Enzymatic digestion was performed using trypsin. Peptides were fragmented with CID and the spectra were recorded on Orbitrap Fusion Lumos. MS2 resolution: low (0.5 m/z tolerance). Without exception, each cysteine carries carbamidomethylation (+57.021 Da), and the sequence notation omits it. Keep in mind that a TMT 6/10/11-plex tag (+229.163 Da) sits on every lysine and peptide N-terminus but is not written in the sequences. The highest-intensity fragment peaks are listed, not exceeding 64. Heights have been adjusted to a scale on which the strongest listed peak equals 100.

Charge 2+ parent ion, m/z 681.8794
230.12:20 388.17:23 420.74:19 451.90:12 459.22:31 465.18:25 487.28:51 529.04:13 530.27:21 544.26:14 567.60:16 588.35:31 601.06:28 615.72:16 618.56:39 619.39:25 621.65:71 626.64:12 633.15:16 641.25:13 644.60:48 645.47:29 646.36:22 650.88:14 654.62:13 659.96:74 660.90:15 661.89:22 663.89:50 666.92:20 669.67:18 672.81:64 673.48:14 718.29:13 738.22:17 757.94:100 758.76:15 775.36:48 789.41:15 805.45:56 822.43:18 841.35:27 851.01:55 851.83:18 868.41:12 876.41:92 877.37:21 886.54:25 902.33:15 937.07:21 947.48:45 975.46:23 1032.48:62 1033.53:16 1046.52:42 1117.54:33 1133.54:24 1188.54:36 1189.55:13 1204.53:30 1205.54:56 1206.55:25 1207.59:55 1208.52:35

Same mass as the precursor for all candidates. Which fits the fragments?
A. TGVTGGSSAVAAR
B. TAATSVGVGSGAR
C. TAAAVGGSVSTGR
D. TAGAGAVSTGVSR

A; TGVTGGSSAVAAR.

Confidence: 99%
Ions assigned:
388.17	b2
459.22	a3
487.28	y5 or b3
588.35	b4
672.81	parent-H2O 2+
718.29	y8
775.36	y9
789.41	b7
876.41	y10
877.37	y10 isotope
947.48	b9
975.46	y11
1032.48	y12
1033.53	y12 isotope
1046.52	b10
1117.54	b11
1188.54	b12
1189.55	b12 isotope